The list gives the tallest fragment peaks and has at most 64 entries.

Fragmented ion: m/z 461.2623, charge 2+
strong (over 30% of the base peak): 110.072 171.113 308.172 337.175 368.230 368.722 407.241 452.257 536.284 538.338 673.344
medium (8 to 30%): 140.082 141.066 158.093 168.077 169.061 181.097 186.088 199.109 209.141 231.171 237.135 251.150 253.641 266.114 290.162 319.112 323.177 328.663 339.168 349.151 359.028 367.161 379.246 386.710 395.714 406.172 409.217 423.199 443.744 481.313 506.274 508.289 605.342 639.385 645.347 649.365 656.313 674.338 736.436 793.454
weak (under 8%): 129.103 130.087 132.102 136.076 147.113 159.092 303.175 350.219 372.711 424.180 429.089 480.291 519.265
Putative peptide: QGPTGIHVL, probability 0.99
PTMs: none
Monoisotopic mass: 920.5080 Da
Intensity explained: 76%
Bond coverage: 8 of 8
From protein: Alpha-globin transcription factor CP2 (TFCP2, Q12800)
Annotation: 132.102 y1, 231.171 y2, 368.230 y3, 481.313 y4, 538.338 y5, 639.385 y6, 736.436 y7, 368.722 y7^2+, 793.454 y8, 186.088 b2, 395.714 b8^2+, 350.219 y3-H2O, 168.077 b2-H2O, 169.061 b2-NH3, 266.114 b3-NH3, 367.161 b4-NH3, 423.199 b5-H2O, 424.180 b5-NH3, 536.284 b6-H2O, 673.344 b7-H2O, 337.175 b7-H2O^2+, 386.710 b8-H2O^2+, 158.093 a2, 452.257 precursor-H2O^2+, 171.113 int(GI), 181.097 int(PT-H2O), 199.109 int(PT), 209.141 int(HV-CO), 237.135 int(HV), 251.150 int(IH), 308.172 int(GIH), 407.241 int(GIHV), 409.217 int(TGIH), 506.274 int(PTGIH), 605.342 int(PTGIHV), 110.072 imm. H

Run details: Derived from Homo sapiens. Ion dissociation was performed by HCD.